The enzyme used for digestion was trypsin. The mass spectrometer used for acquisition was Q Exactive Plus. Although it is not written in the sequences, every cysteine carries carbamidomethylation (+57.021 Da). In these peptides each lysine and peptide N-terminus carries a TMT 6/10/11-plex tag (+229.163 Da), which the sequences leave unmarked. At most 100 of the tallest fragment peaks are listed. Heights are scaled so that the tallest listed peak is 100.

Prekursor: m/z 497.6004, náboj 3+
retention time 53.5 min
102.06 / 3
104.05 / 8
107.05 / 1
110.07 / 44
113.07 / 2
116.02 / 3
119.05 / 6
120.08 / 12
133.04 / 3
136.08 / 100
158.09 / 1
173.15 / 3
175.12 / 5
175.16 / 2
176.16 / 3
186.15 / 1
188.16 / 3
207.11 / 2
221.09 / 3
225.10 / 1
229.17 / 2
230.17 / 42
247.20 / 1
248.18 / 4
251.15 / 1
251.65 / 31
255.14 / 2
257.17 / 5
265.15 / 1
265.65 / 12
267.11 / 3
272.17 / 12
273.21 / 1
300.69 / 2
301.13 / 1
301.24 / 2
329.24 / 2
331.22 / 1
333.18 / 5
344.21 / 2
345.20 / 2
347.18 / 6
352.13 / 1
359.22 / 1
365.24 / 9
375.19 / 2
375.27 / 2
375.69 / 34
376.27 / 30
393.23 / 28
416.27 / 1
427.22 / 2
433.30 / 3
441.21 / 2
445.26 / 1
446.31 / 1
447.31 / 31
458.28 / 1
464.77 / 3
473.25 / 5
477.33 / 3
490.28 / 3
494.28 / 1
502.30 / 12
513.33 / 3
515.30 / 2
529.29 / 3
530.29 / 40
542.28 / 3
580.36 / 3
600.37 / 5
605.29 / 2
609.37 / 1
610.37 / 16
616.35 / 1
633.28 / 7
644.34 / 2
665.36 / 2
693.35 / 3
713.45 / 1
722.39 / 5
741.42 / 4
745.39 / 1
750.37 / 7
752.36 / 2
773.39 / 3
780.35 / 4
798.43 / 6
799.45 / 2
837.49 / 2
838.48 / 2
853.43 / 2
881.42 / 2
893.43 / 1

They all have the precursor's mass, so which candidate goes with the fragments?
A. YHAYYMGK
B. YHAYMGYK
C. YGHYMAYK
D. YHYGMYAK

Select D (YHYGMYAK).

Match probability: 99%
Peaks accounted for: [(376.27, "y1"), (447.31, "y2"), (610.37, "y3"), (741.42, "y4"), (798.43, "y5"), (393.23, "b1"), (530.29, "b2"), (265.65, "b2^2"), (693.35, "b3"), (347.18, "b3^2"), (750.37, "b4"), (375.69, "b4^2"), (881.42, "b5"), (441.21, "b5^2"), (365.24, "a1"), (502.30, "a2"), (665.36, "a3"), (853.43, "a5"), (221.09, "int(YG)"), (301.13, "int(HY)"), (352.13, "int(YGM)"), (104.05, "Imm-M"), (110.07, "Imm-H"), (136.08, "Imm-Y"), (230.17, "intact tag")]
Likely interfering peptide: NECFLSHK [z=3] - b2 473.25, y2 513.33, y3 600.37, b3 633.28, y4 713.45, b4 780.35, b5 893.43